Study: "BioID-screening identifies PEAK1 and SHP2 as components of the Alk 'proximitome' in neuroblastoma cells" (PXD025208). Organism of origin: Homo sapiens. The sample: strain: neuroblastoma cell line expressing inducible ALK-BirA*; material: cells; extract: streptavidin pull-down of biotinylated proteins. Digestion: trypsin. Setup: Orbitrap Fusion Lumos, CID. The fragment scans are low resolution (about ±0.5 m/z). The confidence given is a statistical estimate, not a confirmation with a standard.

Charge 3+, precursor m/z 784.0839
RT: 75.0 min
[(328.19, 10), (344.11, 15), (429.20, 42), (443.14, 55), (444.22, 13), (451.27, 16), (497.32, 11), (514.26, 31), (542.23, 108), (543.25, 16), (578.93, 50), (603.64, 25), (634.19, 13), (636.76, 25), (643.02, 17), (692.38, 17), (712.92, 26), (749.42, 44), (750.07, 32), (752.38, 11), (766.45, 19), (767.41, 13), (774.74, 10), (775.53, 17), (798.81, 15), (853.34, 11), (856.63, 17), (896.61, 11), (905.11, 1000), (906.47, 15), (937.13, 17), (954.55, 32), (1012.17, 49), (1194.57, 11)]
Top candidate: VDIDVPDVNVQGPDWHLK[TMTpro] (prob. 99%)
Formula: C100[13C]7H165N25[15N]2O32 | Calculated monoisotopic mass: 2349.2290 Da | Matched intensity: 82% | Cleavages seen: 6 of 17 | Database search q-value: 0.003 | Measured neutral mass: 2349.230 Da
Ion assignments: 443.14 = b4 | 444.22 = b4 13C | 514.26 = a5 | 542.23 = b5 | 543.25 = b5 13C | 578.93 = y7 2+ | 603.64 = y13 3+ | 636.76 = y14 3+ | 712.92 = y16 3+ | 749.42 = y10 2+ | 905.11 = y13 2+ | 954.55 = y14 2+ | 1012.17 = y15 2+ | 1194.57 = b11